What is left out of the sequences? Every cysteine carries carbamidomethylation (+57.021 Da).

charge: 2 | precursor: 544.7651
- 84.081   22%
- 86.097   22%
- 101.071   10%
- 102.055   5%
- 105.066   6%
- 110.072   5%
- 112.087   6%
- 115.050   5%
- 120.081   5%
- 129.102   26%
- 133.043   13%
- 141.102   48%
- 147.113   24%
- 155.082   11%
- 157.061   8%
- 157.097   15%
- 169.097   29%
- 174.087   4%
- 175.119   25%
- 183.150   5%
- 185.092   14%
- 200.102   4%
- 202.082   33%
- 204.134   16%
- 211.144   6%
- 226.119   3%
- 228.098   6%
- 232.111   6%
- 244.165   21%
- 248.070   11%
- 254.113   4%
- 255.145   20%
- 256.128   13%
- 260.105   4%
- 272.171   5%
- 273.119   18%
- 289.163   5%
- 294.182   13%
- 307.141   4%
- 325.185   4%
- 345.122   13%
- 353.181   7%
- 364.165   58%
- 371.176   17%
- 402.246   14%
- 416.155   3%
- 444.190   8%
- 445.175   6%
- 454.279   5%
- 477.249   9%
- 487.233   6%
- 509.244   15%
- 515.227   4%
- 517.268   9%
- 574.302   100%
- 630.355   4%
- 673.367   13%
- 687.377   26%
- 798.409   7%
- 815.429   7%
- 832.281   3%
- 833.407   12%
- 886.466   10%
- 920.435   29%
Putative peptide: APSCVPICGK 99%
Modified residues: only the fixed ones
Elemental formula: C45H77N13O14S2
Explained intensity: 63%
Bond coverage: 9 of 9
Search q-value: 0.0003
Precursor neutral mass: 1087.516 Da
Matched peaks:
- 147.113: y1
- 204.134: y2
- 364.165: y3
- 477.249: y4
- 574.302: y5
- 673.367: y6
- 833.407: y7
- 920.435: y8
- 509.244: y9^2+
- 169.097: b2
- 256.128: b3
- 416.155: b4
- 515.227: b5
- 129.102: y1-H2O
- 141.102: a2
- 487.233: a5
- 157.097: int. PS-CO
- 183.150: int. PI-CO
- 185.092: int. PS
- 211.144: int. PI
- 232.111: int. CV-CO
- 248.070: int. SC
- 260.105: int. CV
- 345.122: int. PSC
- 371.176: int. PIC
- 444.190: int. PSCV
- 84.081: imm(K-NH3)
- 86.097: imm(L/I)
- 133.043: imm(C(cam))

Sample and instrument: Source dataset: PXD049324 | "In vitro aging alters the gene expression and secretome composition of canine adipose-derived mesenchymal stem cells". The sample originates from Canis lupus familiaris. The study asks how in vitro aging (serial passaging) of canine adipose-derived mesenchymal stem cells changes their gene expression and secretome. Conditioned serum-free medium was collected from cells of six donors at passages 3 and 6 and analysed by LC-MS/MS proteomics. Sample conditions: strain: adipose-derived mesenchymal stem cells; material: secretome (conditioned culture medium); health: healthy donor; medium: serum-free DMEM low glucose, 48 h; extract: TCA/deoxycholate protein precipitation, trypsin digest. Proteins were digested with trypsin. The experiment used Q Exactive Plus as its mass spectrometer.